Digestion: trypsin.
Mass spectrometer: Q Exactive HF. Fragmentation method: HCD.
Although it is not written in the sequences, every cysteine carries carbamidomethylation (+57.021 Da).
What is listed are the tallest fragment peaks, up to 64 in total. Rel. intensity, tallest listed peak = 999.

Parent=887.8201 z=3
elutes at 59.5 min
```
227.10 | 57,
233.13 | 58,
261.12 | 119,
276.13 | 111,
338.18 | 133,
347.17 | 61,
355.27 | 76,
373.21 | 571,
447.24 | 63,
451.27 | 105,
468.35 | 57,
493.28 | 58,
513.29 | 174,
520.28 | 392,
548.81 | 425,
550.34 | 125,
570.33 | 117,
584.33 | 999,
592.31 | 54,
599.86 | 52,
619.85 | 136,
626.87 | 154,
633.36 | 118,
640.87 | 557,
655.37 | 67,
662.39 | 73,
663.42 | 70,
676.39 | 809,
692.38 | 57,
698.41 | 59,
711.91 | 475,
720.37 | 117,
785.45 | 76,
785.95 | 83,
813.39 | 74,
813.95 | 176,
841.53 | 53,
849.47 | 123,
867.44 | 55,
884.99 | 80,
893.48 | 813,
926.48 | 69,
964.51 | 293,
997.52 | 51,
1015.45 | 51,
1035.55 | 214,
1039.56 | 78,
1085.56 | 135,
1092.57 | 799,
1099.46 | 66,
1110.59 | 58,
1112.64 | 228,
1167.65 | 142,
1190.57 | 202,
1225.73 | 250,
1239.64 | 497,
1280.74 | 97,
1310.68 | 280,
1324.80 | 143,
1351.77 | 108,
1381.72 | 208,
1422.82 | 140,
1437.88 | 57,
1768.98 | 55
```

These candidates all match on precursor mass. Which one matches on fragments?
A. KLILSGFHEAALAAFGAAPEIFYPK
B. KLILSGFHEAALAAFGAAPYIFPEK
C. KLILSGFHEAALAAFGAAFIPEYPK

B (KLILSGFHEAALAAFGAAPYIFPEK). A count of matched b and y ions gives 25 for A, 28 for B and 25 for C.

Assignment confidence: 99%
Matched peaks: y3 = 373.21, y4 = 520.28, y5 = 633.36, y7 = 893.48, y7++ = 447.24, y8 = 964.51, y9 = 1035.55, y10 = 1092.57, y11 = 1239.64, y12 = 1310.68, y13 = 1381.72, b3 = 355.27, b4 = 468.35, b9++ = 513.29, b10++ = 548.81, b11 = 1167.65, b11++ = 584.33, b12 = 1280.74, b12++ = 640.87, b13 = 1351.77, b13++ = 676.39, b14 = 1422.82, b14++ = 711.91, b15++ = 785.45, b16++ = 813.95, b17++ = 849.47, b18 = 1768.98, b18++ = 884.99, internal PE = 227.10, internal PY-CO = 233.13, internal PY = 261.12, internal AFG = 276.13, internal AAFG = 347.17, b15++ M+1 = 785.95